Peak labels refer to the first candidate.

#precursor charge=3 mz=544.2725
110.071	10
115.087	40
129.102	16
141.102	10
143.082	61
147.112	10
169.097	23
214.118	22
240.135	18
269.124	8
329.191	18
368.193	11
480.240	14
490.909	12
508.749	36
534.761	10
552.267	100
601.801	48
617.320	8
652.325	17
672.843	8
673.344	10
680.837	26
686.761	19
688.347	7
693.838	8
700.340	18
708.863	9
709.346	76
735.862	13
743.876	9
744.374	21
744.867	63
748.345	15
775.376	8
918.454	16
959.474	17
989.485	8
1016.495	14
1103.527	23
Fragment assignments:
mz,ion
329.191,y3
617.320,y5
959.474,y9
480.240,y9 2+
1016.495,y10
508.749,y10 2+
1103.527,y11
552.267,y11 2+
601.801,y12 2+
652.325,y13 2+
680.837,y14 2+
709.346,y15 2+
744.867,y16 2+
143.082,b2
214.118,b3
700.340,b16 2+
735.862,y16-H2O 2+
115.087,a2
Possible identities:
- AAAGGTVSGPSSAC(+57.02)KPGR, probability 99%
Modifications: carbamidomethylation on C14
Formula: C65H111N23O24S
Share of listed intensity explained: 70%
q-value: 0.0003
Measured neutral mass: 1629.796 Da
Peptide ends: one end was not made by the enzyme

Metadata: Experimental condition: run type: standard; material: synthetic tryptic peptide pool. Data were collected with HCD fragmentation on Orbitrap Fusion ETD. Material: synthetic peptides.